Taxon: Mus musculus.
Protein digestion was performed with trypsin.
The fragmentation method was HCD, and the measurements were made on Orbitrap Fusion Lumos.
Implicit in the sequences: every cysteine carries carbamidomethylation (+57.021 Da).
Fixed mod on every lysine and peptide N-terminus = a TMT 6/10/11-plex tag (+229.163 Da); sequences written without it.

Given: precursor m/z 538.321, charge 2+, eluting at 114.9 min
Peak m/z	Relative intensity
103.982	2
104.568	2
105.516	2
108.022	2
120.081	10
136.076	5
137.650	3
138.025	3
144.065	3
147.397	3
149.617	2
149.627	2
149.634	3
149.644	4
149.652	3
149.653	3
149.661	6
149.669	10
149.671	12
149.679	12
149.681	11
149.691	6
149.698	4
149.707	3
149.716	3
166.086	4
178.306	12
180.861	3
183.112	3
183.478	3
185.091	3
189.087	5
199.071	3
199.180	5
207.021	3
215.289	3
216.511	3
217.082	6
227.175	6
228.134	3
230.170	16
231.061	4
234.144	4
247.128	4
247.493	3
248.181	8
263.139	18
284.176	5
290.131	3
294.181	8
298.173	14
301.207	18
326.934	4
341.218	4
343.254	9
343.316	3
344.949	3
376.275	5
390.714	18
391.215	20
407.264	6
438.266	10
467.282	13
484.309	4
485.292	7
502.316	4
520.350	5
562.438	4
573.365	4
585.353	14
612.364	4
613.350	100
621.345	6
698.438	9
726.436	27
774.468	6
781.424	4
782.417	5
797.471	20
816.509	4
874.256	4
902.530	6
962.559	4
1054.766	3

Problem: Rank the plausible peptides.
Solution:
* APSQLALF (98%)

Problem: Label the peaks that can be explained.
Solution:
b4+: 613.350
b5+: 726.436
b6+: 797.471
b1+: 301.207
tag ion: 230.170
a4+: 585.353
b3-H2O+: 467.282
immonium F: 120.081
a5+: 698.438
b3+: 485.292
y1+: 166.086

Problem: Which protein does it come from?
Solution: Bifunctional purine biosynthesis protein ATIC (Atic, Q9CWJ9), residues 2 to 9.

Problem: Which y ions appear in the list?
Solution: y1.